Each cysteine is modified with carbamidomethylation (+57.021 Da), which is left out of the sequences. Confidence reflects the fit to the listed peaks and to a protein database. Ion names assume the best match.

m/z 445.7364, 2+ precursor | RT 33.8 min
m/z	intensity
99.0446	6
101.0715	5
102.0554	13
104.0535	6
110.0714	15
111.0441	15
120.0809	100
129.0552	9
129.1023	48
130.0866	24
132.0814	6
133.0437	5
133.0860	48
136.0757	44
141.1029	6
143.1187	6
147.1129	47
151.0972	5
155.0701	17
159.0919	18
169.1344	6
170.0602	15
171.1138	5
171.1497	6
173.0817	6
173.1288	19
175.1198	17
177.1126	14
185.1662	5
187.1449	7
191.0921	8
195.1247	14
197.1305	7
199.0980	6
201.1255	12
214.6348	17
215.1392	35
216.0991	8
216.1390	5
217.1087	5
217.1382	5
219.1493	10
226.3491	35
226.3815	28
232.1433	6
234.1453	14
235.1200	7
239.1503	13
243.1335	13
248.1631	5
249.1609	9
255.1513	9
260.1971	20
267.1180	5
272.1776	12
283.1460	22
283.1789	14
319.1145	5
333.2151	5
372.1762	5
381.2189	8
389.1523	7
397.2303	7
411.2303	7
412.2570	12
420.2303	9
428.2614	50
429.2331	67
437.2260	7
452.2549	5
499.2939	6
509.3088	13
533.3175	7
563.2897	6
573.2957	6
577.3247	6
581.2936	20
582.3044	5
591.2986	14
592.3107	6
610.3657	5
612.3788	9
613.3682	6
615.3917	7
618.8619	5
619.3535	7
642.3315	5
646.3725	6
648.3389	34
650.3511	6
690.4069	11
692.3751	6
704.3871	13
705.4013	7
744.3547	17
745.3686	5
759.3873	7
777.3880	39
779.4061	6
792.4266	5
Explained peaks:
147.11 → y1 +K
260.20 → y2 +L
420.23 → y3 +C
533.32 → y4 +I
648.34 → y5 +D
777.39 → y6 +E
243.13 → b2 +LE
744.35 → b6
129.10 → y1-H2O
130.09 → y1-NH3
215.14 → a2
437.23 → p-NH3++
102.06 → E immonium
133.04 → C(cam) immonium
Leading candidate: LEDICLK
Estimated probability: 0.90
Runners-up: LEEVCLK (prob. 0.10)
The evidence is split between these peptides.
Formula: C38H67N9O13S
Calculated monoisotopic mass: 889.4579 Da
Precursor mass error: +0.4 ppm
Cleavages seen: 6 of 6
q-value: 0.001
Protein: Calmodulin-regulated spectrin-associated protein 2 (CAMSAP2, Q08AD1)
Location: 272-278
Taxon: Homo sapiens
Observed mass: 889.458 Da

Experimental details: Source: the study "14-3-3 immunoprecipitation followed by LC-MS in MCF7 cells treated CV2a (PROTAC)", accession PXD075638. Sample source (organism): Homo sapiens. Experimental condition: strain: MCF7; material: cells; extract: pan-14-3-3 immunoprecipitation. The enzyme used for digestion was trypsin. Instrument and fragmentation method: Orbitrap Exploris 480, HCD.